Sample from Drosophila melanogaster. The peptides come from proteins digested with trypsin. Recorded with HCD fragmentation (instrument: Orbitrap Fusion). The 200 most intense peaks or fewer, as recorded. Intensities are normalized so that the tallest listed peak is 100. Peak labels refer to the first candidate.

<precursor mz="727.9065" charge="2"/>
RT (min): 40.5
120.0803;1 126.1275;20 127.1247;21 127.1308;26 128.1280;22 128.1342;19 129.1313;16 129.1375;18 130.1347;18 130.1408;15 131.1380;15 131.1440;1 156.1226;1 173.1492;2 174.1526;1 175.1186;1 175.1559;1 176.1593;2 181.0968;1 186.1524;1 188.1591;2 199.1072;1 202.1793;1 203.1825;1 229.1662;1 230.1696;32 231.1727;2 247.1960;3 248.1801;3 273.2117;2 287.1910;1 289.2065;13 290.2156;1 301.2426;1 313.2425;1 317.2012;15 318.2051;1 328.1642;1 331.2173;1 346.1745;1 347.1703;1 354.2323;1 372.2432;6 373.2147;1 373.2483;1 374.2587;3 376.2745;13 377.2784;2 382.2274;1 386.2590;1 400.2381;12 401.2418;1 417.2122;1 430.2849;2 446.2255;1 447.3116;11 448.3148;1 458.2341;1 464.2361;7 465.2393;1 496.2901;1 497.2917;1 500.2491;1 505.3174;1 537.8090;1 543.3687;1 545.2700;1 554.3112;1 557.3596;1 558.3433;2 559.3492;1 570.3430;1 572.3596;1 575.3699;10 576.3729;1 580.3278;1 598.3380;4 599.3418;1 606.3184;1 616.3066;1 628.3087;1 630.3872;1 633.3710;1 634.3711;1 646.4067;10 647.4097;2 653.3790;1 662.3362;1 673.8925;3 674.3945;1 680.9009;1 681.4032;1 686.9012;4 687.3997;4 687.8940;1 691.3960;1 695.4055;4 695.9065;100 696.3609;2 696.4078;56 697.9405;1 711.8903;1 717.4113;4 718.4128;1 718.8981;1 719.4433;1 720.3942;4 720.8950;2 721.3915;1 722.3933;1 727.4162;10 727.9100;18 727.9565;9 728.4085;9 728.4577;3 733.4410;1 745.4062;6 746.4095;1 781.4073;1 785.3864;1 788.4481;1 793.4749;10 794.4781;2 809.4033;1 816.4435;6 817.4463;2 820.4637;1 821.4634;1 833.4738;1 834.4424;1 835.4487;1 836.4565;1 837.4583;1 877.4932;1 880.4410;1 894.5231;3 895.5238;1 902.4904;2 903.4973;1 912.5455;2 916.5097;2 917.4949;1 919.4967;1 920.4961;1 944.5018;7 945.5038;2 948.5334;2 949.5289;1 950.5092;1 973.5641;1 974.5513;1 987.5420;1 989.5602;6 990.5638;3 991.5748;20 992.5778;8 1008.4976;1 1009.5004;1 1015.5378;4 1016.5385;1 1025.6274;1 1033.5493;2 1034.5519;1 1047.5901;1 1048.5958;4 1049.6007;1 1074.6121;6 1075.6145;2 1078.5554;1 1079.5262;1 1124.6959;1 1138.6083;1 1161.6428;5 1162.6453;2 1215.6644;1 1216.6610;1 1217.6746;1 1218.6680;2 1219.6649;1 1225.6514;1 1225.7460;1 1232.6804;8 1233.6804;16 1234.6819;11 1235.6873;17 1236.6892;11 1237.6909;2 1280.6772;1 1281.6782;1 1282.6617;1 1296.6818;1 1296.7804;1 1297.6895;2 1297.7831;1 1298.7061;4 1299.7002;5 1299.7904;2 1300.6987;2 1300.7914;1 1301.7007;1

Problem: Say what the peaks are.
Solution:
mz,ion
376.2745,y1
447.3116,y2
575.3699,y3
646.4067,y4
793.4749,y5
894.5231,y6
991.5748,y7
496.2901,y7^2
1138.6083,y8
317.2012,b1
464.2361,b2
662.3362,b4
809.4033,b5
880.4410,b6
1008.4976,b7
1079.5262,b8
430.2849,y2-NH3
557.3596,y3-H2O
558.3433,y3-NH3
877.4932,y6-NH3
973.5641,y7-H2O
974.5513,y7-NH3
1074.6121,y8-CH4SO
400.2381,b2-CH4SO
446.2255,b2-H2O
497.2917,b3-CH4SO
598.3380,b4-CH4SO
745.4062,b5-CH4SO
816.4435,b6-CH4SO
944.5018,b7-CH4SO
1015.5378,b8-CH4SO
289.2065,a1
781.4073,a5
695.9065,parent-CH4SO^2
718.8981,parent-H2O^2
727.9100,parent^2
328.1642,PTF-H2O internal
346.1745,PTF internal
347.1703,FAQ internal
417.2122,PTFA internal
545.2700,PTFAQ internal
616.3066,PTFAQA internal
120.0803,imm(F)
230.1696,cleaved tag
126.1275,reporter ion
127.1247,reporter ion
127.1308,reporter ion
128.1280,reporter ion
128.1342,reporter ion
129.1313,reporter ion
129.1375,reporter ion
130.1347,reporter ion
130.1408,reporter ion
131.1380,reporter ion
131.1440,reporter ion
231.1727,cleaved tag iso1
318.2051,b1 iso1
377.2784,y1 iso1
401.2418,b2-CH4SO iso1
448.3148,y2 iso1
465.2393,b2 iso1
559.3492,y3-NH3 iso1
576.3729,y3 iso1
599.3418,b4-CH4SO iso1
647.4097,y4 iso1
696.4078,parent-CH4SO^2 iso1
728.4085,parent^2 iso1
746.4095,b5-CH4SO iso1
794.4781,y5 iso1
817.4463,b6-CH4SO iso1
895.5238,y6 iso1
945.5038,b7-CH4SO iso1
992.5778,y7 iso1
1009.5004,b7 iso1
1016.5385,b8-CH4SO iso1
1075.6145,y8-CH4SO iso1

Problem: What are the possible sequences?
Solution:
#1 (tmt)-SM(ox)PTFAQAK(tmt) (99%)

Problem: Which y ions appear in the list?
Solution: y1, y2, y3, y4, y5, y6, y7 and y8.